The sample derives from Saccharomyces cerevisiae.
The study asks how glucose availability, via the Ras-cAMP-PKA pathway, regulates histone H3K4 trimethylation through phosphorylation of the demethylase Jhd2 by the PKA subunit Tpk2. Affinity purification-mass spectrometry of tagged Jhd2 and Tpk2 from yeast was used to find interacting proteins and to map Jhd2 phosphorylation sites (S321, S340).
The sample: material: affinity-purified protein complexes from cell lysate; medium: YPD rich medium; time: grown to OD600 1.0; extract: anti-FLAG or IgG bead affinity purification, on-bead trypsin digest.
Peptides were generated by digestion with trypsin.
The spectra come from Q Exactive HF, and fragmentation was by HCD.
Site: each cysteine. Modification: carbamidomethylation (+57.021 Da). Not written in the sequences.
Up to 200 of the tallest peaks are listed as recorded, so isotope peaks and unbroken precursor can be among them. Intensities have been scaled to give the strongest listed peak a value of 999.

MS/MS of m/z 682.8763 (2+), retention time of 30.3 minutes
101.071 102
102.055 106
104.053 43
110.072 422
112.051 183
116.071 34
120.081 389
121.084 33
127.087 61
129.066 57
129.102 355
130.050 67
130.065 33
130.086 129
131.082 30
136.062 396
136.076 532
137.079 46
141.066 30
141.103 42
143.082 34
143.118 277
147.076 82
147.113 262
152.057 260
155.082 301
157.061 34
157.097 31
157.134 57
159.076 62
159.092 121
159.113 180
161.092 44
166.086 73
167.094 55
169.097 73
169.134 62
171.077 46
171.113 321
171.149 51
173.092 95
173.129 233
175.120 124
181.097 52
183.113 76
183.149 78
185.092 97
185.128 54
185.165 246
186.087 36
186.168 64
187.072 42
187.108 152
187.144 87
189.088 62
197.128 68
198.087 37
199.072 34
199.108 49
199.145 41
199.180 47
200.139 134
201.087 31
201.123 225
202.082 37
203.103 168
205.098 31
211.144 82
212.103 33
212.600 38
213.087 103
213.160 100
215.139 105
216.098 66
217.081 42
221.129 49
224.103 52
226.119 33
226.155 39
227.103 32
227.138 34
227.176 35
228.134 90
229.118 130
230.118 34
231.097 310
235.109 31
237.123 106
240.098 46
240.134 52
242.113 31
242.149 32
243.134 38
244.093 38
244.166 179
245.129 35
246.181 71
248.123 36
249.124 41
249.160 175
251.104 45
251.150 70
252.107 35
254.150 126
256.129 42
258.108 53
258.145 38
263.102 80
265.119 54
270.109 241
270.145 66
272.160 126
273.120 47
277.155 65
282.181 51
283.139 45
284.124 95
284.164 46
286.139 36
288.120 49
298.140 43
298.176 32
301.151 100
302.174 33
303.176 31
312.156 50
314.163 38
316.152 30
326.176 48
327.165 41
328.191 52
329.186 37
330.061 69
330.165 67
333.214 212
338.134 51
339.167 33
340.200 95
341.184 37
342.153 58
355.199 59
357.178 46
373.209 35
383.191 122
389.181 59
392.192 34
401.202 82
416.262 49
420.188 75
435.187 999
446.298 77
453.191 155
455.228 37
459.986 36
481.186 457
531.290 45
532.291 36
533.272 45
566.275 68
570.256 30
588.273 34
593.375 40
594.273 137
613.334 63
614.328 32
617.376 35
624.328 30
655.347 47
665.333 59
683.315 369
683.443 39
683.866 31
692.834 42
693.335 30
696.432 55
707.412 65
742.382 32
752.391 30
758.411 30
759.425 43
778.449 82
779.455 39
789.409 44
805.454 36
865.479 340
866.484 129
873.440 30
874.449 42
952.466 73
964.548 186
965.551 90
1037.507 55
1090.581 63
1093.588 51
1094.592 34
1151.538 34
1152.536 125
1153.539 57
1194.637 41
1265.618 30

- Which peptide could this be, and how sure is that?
  VATEVSANFISVK (prob. 0.99)

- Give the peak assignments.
  immonium E (102.055); immonium F (120.081); immonium F+i (121.084); y1-H2O (129.102); y1-NH3 (130.086); a2 (143.118); y1 (147.113); b2 (171.113); internal VSA-H2O (240.134); a3 (244.166); y2 (246.181); b3-H2O (254.150); internal VSA (258.145); b3 (272.160); internal SAN (273.120); internal EVS-H2O (298.140); internal TEV-H2O (312.156); internal EVS (316.152); internal TEV (330.165); y3 (333.214); a4 (373.209); b4-H2O (383.191); b4 (401.202); internal SANF (420.188); y4 (446.298); y6 (707.412); y7 (778.449); y7+i (779.455); y8 (865.479); y8+i (866.484); y9 (964.548); y9+i (965.551); y10 (1093.588); y10+i (1094.592); y11 (1194.637)

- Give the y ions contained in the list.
  y1, y2, y3, y4, y6, y7, y8, y9, y10 and y11.

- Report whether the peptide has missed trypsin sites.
  Missed cleavages: none.